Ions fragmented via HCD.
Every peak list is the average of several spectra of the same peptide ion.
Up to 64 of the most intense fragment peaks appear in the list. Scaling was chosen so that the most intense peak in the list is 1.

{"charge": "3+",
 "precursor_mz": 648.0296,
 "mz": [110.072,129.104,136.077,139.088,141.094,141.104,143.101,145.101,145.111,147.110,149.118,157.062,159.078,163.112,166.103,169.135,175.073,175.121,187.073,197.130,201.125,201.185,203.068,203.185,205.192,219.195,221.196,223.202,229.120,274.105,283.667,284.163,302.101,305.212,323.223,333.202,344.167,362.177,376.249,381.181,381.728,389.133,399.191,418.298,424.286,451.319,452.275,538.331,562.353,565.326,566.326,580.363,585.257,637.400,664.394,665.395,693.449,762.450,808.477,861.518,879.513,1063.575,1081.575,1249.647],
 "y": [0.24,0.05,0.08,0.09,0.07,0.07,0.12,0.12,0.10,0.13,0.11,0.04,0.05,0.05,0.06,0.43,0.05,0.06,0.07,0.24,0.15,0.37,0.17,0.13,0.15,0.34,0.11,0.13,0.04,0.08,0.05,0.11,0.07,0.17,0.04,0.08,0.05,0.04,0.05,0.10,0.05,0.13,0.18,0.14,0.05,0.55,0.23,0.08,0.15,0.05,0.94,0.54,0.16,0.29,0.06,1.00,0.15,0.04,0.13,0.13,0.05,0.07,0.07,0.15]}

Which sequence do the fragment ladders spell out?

Neutral precursor mass: 1941.067 Da, from m/z 648.0296 at charge 3+.

Here is the y series, read from the C-terminus and starting from water plus a proton (19.018):
y1 451.319: +432.301 = K(+304.21)
y2 580.363: +129.044 = E
y3 693.449: +113.086 = L/I
y4 808.477: +115.028 = D
y5 879.513: +71.036 = A
y7 1081.575: +202.062 = possibly A + M, or C + V, or D + S
From: last y ion; to: whole peptide (MH+); difference: 860.50 = a gap that this step does not resolve

b series, N-terminal end first, starting from the mass of a proton (1.007):
b2 566.326: +565.319 = possibly F + N, after taking off the terminal +304.21
b3 665.395: +99.069 = V
b4 762.450: +97.055 = P
b5 861.518: +99.068 = V
b7 1063.575: +202.057 = possibly D + S
b ion 1249.647: +186.072 = possibly W, or A + D, or E + G
Delta mass, final b ion to full peptide (MH+ minus water): 674.42 = a gap that this step does not resolve

What the steps support is (565.319 Da)VPV(202.057 Da)ADLEK[iTRAQ8plex]; they leave the rest open. I and L are not distinguished.

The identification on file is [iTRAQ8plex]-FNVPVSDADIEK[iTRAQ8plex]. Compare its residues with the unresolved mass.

[iTRAQ8plex]-FN weighs 565.317, for the gap of 565.319.
SD weighs 202.059, for the gap of 202.057.
Its calculated mass is 1941.067 Da, and the precursor gives 1941.067.

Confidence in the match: confident
Assigned peaks:
665.40,b3
566.33,b2
451.32,y1
580.36,y2
169.14,VP-CO internal
637.40,a3
197.13,VP internal
399.19,PVSD internal
203.07,SD internal
305.21,intact tag
585.26,PVSDAD internal
201.13,DI-CO internal
562.35,y2-H2O
693.45,y3
1249.65,b9
861.52,b5
808.48,y4
389.13,SDAD internal
284.16,PVS internal
538.33,a2
274.11,SDA internal
1081.58,y7
302.10,DAD internal
187.07,DA internal
1063.58,b7
159.08,DA-CO internal
879.51,y5
424.29,a1
175.07,SD-CO internal
762.45,b4
229.12,DI internal